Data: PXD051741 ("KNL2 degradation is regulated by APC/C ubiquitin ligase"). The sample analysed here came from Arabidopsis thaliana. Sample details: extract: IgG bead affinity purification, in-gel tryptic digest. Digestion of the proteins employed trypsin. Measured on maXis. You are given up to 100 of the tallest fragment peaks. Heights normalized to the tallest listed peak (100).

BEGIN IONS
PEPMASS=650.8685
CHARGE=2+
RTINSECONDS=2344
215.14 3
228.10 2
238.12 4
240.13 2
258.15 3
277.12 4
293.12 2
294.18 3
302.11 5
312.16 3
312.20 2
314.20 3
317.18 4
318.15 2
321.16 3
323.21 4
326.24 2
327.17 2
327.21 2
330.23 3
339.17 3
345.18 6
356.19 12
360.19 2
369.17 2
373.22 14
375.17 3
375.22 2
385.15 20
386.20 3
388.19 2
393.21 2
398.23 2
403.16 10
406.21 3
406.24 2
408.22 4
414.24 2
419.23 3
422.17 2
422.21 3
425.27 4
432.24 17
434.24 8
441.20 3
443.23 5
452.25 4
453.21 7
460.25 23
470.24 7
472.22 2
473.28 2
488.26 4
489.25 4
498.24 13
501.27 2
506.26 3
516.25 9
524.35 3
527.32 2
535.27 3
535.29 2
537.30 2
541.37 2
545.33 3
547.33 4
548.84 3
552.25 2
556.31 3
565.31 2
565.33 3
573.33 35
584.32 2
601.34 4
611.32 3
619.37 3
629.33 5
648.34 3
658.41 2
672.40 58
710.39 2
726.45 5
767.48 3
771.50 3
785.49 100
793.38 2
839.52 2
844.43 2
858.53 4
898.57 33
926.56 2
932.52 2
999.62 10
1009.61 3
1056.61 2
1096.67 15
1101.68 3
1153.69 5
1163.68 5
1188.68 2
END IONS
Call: M[Oxidation]GPTILVLSPTR [0.99]
Calculated mass: 1299.7221 Da; Error: +0.3 ppm; Share of listed intensity explained: 67%; Bonds covered: 9 of 11; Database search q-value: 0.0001; Order not fixed by the main ion series: P10-R12
Assignments:
215.14 → internal TI
238.12 → b3-64
302.11 → b3
326.24 → internal ILV
339.17 → b4-64
356.19 → y3-17
373.22 → y3
375.17 → a4
385.15 → b4-18
403.16 → b4
425.27 → internal PTIL
443.23 → y4-17
452.25 → b5-64
460.25 → y4
488.26 → a5
498.24 → b5-18
516.25 → b5
524.35 → internal PTILV
548.84 → y10^2+
556.31 → y5-17
565.33 → b6-64
573.33 → y5
601.34 → a6
611.32 → b6-18
629.33 → b6
672.40 → y6
710.39 → b7-18
767.48 → y7-18
785.49 → y7
898.57 → y8
999.62 → y9
1096.67 → y10
1153.69 → y11